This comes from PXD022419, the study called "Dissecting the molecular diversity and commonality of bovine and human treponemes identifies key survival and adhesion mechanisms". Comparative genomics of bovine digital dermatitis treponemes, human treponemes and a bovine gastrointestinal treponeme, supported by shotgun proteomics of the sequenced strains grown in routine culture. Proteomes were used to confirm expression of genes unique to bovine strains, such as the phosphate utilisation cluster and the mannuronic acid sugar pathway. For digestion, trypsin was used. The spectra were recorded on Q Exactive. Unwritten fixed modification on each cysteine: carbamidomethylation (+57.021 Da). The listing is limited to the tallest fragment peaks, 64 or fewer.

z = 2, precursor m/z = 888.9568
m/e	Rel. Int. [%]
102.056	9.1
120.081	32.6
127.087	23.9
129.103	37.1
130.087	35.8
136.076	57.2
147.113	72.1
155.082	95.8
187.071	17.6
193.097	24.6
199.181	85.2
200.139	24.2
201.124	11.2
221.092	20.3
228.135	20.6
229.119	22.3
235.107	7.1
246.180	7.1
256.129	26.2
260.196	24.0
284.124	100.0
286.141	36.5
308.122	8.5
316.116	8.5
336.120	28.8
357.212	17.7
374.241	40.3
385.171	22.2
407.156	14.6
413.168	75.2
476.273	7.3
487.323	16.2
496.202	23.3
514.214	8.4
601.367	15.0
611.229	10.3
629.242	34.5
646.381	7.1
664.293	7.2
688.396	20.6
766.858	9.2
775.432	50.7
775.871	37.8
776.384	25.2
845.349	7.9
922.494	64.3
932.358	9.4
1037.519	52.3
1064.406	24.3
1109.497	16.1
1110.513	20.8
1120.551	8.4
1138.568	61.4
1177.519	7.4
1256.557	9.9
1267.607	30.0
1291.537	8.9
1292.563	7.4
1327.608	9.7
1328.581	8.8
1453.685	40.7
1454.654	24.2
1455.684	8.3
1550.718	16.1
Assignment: LLPGEETDFSSNLNIK (almost certain)
Intensity explained: 70%
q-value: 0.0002
Source protein: Alpha-2-macroglobulin domain-containing protein (TPE_2584, S6A540)
Residues: 1707-1722
Interpreted peaks:
imm(E): 102.056
imm(F): 120.081
int. PG-28: 127.087
y1-18: 129.103
y1-17: 130.087
y1: 147.113
int. PG: 155.082
int. GE: 187.071
a2: 199.181
int. NL-28: 200.139
int. NL: 228.135
int. FS: 235.107
y2: 260.196
int. PGE: 284.124
int. GEE: 316.116
y3-17: 357.212
y3: 374.241
int. PGEE: 413.168
y4: 487.323
int. PGEET: 514.214
y5: 601.367
int. PGEETD: 629.242
y6: 688.396
y14-18(2+): 766.858
y7: 775.432
y14(2+): 775.871
y8: 922.494
y9: 1037.519
y10-18: 1120.551
y10: 1138.568
y11: 1267.607
y13: 1453.685
y14: 1550.718